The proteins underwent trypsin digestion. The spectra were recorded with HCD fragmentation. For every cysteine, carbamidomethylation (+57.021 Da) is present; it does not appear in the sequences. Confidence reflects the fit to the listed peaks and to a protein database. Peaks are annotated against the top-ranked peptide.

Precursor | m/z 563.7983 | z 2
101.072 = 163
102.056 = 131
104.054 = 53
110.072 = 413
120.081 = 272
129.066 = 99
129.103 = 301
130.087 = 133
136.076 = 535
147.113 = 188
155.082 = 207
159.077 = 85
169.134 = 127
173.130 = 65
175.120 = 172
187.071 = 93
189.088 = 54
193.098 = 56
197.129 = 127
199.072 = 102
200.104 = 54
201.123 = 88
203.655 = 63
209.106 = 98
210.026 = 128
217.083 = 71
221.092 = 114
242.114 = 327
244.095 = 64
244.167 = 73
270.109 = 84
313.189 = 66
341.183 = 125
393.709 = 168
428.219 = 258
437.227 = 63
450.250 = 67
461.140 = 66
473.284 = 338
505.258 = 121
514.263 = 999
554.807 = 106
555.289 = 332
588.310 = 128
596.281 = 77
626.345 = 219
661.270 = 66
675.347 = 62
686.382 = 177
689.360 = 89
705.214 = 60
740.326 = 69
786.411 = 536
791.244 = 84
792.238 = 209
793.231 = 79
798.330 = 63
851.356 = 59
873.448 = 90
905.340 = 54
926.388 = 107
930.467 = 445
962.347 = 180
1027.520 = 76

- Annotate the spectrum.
  175.120 [y1], 473.284 [y4], 588.310 [y5], 689.360 [y6], 786.411 [y7], 393.709 [y7++], 873.448 [y8], 437.227 [y8++], 930.467 [y9], 1027.520 [y10], 514.263 [y10++], 197.129 [b2], 341.183 [b4], 428.219 [y8-H2O++], 505.258 [y10-H2O++], 169.134 [a2], 313.189 [a4], 555.289 [p-NH3++], 155.082 [int(PG)], 189.088 [int(TN[Deamidated]-CO)], 199.072 [int(TN[Deamidated]-H2O)], 217.083 [int(TN[Deamidated])], 242.114 [int(PGS)]

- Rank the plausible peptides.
  VPGSPTN[Deamidated]LANR (probable)

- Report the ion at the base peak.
  The peak at m/z 514.263 is the ion y10++, which here means the last 10 residues (PGSPTNLANR), charge 2+.

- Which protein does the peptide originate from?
  Basement membrane-specific heparan sulfate proteoglycan core protein (HSPG2, P98160), residues 3709 to 3719.

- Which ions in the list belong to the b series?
  b2 and b4.

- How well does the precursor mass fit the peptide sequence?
  The computed m/z is 563.7962; the error is therefore +3.7 ppm.